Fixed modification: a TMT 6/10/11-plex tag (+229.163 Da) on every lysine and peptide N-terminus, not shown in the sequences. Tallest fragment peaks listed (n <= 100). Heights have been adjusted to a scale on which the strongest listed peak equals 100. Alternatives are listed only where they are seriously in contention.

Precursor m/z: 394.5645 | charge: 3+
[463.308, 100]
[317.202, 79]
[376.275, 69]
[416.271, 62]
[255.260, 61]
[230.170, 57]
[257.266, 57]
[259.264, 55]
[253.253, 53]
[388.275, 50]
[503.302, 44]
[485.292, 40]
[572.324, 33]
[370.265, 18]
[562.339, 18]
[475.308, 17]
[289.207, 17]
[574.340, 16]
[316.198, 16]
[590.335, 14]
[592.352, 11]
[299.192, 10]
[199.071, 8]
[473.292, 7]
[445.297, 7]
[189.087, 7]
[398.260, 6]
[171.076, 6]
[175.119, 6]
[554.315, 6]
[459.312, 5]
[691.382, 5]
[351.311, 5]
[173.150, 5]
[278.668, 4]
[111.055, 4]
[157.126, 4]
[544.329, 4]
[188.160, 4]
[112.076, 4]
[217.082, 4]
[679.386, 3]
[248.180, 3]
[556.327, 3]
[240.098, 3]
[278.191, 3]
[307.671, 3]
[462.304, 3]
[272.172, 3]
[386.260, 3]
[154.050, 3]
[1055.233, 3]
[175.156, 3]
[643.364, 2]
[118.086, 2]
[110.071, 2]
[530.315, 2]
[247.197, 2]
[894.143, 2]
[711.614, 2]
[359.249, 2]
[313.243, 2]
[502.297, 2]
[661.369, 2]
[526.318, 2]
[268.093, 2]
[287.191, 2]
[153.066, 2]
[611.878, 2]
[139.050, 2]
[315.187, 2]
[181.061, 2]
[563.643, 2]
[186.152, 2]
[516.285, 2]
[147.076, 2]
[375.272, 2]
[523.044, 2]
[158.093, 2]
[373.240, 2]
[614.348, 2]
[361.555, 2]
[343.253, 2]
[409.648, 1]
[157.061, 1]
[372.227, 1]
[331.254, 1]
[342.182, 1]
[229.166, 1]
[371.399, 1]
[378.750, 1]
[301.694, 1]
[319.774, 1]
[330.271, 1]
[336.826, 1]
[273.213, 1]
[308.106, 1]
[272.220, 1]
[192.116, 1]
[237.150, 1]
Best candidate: SVSSESK (confident)
Error: +1.0 ppm | Explained intensity: 60% | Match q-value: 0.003 | Precursor neutral mass: 1180.672 Da | Order taken from the database: none
Labelled peaks: 463.308 y2 | 317.202 b1 | 376.275 y1 | 416.271 b2 | 230.170 tag ion | 388.275 a2 | 503.302 b3 | 485.292 b3-18 | 572.324 b4-18 | 562.339 a4 | 475.308 a3 | 289.207 a1 | 574.340 y3-18 | 590.335 b4 | 592.352 y3 | 199.071 int SE-18 | 445.297 y2-18 | 189.087 int SE-28 | 398.260 b2-18 | 217.082 int SE | 679.386 y4 | 359.249 y1-17 | 661.369 y4-18

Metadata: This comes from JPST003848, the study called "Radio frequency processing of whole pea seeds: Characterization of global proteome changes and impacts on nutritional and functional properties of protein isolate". The biological source of the sample is Lathyrus oleraceus subsp. oleraceus. The sample: material: seed protein isolate. Enzyme used for proteolysis: trypsin. Acquisition was done on Q Exactive.